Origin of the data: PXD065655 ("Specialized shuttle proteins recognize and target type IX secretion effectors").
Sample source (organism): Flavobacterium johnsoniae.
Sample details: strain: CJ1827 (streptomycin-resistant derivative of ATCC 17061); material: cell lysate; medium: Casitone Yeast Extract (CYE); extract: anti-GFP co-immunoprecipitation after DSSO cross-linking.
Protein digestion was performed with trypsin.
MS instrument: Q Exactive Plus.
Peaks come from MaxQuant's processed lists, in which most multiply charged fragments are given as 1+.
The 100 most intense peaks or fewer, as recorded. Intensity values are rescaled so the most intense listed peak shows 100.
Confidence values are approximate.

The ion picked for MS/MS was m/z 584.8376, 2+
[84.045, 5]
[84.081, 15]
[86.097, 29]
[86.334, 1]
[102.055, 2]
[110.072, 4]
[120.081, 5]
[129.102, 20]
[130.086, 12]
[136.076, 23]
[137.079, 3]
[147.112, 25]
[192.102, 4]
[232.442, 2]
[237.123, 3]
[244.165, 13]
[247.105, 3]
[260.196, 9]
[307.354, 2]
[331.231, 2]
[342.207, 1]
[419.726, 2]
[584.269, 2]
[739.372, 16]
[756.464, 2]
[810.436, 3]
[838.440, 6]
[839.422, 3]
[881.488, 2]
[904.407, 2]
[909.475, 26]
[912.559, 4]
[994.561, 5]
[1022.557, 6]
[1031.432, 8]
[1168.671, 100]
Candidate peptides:
1. (+27.99)-LDRPTQVAIK (prob. 0.45)
2. (+27.99)-LDRPTQVALK (prob. 0.45)
Mass alone cannot separate the I and L versions.
Ion assignments for the leading candidate:
84.045 → imm(Q-NH3)
84.081 → imm(K-NH3)
86.097 → imm(L/I)
129.102 → y_1-H2O
130.086 → y_1-NH3
147.112 → y_1
260.196 → y_2
331.231 → y_3
419.726 → b_7^2
739.372 → b_6
756.464 → y_7
838.440 → b_7
909.475 → b_8
912.559 → y_8
994.561 → a_9
1022.557 → b_9
1168.671 → precursor